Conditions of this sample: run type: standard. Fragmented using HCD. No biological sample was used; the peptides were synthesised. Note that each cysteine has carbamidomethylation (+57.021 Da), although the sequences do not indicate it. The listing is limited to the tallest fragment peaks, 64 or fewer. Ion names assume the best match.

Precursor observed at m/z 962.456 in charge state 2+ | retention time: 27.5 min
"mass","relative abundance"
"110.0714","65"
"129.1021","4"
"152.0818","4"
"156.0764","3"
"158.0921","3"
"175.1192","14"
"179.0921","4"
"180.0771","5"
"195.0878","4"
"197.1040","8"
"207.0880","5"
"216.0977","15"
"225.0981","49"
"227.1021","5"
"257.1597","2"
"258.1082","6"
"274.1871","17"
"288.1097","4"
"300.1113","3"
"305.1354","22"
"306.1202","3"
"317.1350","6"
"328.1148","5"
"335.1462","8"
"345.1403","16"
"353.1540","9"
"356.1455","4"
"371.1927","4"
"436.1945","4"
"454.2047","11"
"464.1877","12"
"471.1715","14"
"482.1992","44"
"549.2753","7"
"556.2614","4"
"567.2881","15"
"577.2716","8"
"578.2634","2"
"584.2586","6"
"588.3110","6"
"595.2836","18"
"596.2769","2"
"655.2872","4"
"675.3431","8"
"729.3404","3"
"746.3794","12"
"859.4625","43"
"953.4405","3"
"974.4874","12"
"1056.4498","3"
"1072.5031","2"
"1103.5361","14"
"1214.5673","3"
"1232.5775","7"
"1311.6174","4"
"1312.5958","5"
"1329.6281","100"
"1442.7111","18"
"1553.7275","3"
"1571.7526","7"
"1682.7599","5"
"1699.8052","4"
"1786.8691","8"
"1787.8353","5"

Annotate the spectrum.
ion	m/z
imm H	110.0714
y(1)-NH3	158.0921
y(1)	175.1192
a(2)	197.1040
b(2)-H2O	207.0880
internal SQ	216.0977
b(2)	225.0981
internal PE	227.1021
y(2)-NH3	257.1597
internal QE	258.1082
y(2)	274.1871
b(3)-H2O	335.1462
internal SQE	345.1403
b(3)	353.1540
internal PEE	356.1455
internal QEL	371.1927
a(4)	454.2047
b(4)-H2O	464.1877
internal PEED	471.1715
b(4)	482.1992
a(5)	567.2881
b(5)-H2O	577.2716
internal PEEDI	584.2586
y(5)	588.3110
b(5)	595.2836
y(6)	675.3431
y(7)	746.3794
y(8)	859.4625
y(9)	974.4874
y(10)	1103.5361
y(11)-H2O	1214.5673
y(11)	1232.5775
y(12)-H2O	1311.6174
y(12)-NH3	1312.5958
y(12)	1329.6281
y(13)	1442.7111
y(14)	1571.7526
y(15)	1699.8052

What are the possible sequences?
HSQELPEEDIASGQEVR - 0.99

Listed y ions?
y1, y2, y5, y6, y7, y8, y9, y10, y11, y12, y13, y14 and y15.

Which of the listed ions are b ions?
b2, b3, b4 and b5.

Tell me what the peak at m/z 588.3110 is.
m/z 588.3110 represents y(5), namely the last 5 residues (GQEVR), charge 1+.